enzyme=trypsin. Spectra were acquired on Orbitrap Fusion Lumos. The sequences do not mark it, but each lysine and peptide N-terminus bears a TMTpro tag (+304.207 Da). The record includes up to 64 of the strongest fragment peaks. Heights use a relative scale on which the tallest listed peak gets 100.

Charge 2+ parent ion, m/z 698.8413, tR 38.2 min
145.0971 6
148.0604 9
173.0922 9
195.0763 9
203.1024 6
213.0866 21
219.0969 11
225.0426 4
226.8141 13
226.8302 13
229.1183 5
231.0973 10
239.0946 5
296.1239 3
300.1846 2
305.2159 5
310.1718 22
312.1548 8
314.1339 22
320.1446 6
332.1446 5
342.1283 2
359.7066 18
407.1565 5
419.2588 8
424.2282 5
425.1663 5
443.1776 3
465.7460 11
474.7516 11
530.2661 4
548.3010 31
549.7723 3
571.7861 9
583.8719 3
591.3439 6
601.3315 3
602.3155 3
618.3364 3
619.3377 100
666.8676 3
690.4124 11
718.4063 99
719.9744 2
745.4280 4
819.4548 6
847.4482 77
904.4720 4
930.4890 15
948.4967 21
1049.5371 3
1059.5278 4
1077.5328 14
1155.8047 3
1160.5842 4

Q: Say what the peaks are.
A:
  148.0604 y_1 +E
  219.0969 y_2 +A
  320.1446 y_3 +T
  419.2588 b_1 +N
  548.3010 b_2 +E
  619.3377 b_3 +A
  718.4063 b_4 +V
  847.4482 b_5 +E
  948.4967 b_6 +T
  1077.5328 b_7 +E
  601.3315 b_3-H2O
  602.3155 b_3-NH3
  930.4890 b_6-H2O
  1059.5278 b_7-H2O
  1160.5842 b_8-H2O
  591.3439 a_3
  690.4124 a_4
  819.4548 a_5
  1049.5371 a_7
  145.0971 int TA-CO
  173.0922 int TA
  203.1024 int ET-CO
  213.0866 int ET-H2O
  229.1183 int VE
  231.0973 int ET
  314.1339 int TET-H2O
  332.1446 int TET
  305.2159 cleaved tag

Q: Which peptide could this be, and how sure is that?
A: NEAVETETAE
Assignment confidence: confident